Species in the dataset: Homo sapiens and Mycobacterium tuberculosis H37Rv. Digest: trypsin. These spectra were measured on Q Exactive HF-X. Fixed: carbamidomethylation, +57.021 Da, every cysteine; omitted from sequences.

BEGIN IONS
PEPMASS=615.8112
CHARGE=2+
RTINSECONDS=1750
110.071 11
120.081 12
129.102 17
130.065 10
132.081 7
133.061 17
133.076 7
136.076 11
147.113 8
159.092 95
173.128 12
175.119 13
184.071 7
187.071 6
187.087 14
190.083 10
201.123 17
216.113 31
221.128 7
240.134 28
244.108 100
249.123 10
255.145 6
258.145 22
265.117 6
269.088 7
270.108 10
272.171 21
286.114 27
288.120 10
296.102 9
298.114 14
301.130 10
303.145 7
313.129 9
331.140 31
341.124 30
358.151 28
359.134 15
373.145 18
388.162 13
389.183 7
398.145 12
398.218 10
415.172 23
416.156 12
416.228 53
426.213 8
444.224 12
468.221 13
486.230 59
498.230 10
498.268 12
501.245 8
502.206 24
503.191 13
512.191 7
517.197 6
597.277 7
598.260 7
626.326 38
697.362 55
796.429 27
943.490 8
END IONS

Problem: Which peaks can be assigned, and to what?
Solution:
120.081 → Imm-F
175.119 → y1
187.071 → b2
255.145 → y2-NH3
270.108 → b3-H2O
272.171 → y2
288.120 → b3
498.268 → y4
626.326 → y6
697.362 → y7
796.429 → y8
943.490 → y9

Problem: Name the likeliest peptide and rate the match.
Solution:
  ADTFVAGAPEPR | 99%

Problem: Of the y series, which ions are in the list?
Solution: y1, y2, y4, y6, y7, y8 and y9.

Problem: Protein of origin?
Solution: Conserved protein (Rv3205c, O05861, Mycobacterium tuberculosis), residues 91 to 102.